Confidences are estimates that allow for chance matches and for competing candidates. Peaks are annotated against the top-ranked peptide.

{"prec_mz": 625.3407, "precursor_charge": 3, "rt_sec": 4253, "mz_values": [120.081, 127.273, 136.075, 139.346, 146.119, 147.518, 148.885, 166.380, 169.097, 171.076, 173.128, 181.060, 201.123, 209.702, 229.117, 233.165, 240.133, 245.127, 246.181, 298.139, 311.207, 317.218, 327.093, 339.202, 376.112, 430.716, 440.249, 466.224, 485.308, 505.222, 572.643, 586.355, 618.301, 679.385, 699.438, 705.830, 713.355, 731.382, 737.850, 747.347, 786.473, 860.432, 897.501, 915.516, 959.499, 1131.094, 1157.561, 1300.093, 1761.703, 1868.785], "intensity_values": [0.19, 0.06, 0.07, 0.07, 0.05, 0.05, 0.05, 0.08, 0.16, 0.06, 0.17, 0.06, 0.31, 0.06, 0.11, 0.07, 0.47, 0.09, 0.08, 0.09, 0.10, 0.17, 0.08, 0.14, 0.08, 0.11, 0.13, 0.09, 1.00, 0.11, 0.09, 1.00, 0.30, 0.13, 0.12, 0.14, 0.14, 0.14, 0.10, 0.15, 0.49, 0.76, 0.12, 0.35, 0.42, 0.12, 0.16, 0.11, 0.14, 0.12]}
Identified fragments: 246.18 y_2 +VK | 317.22 y_3 +A | 485.31 y_5 +PA | 586.36 y_6 +T | 699.44 y_7 +I | 786.47 y_8 +S | 915.52 y_9 +E | 505.22 b_4 | 618.30 b_5 +L | 731.38 b_6 +I | 860.43 b_7 +E | 430.72 b_7^2 | 959.50 b_8 +V | 897.50 y_9-H2O | 1157.56 b_10-H2O | 169.10 PA internal | 173.13 SI-CO internal | 201.12 SI internal | 229.12 EV internal | 240.13 PAA internal | 339.20 PAAV internal | 120.08 imm F | 136.08 imm Y
Likeliest peptide: FGYHLIEVESITPAAVK (confidence 99%)
Monoisotopic mass: 1872.9985 Da | Matched intensity: 73% | Cleavages seen: 11 of 16 | From protein: Periplasmic chaperone PpiD (THSYN_17745, A0A2K8UAK7) | Residues: 358-374 | Precursor neutral mass: 1873.000 Da | Residues the ladder does not order: F1-H4, P13-A14, V16-K17

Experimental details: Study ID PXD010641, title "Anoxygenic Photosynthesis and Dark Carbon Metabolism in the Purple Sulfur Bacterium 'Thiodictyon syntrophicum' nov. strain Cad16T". Origin (species): Candidatus Thiodictyon syntrophicum str. Cad16. Experimental condition: strain: Cad16T; genome: GCA_002813775.1; material: cells from in situ dialysis bag culture; medium: autotrophic Pfennig's medium II; setting: Lake Cadagno chemocline, in situ. Protease for the digest: trypsin. Data were collected with HCD fragmentation on Q Exactive.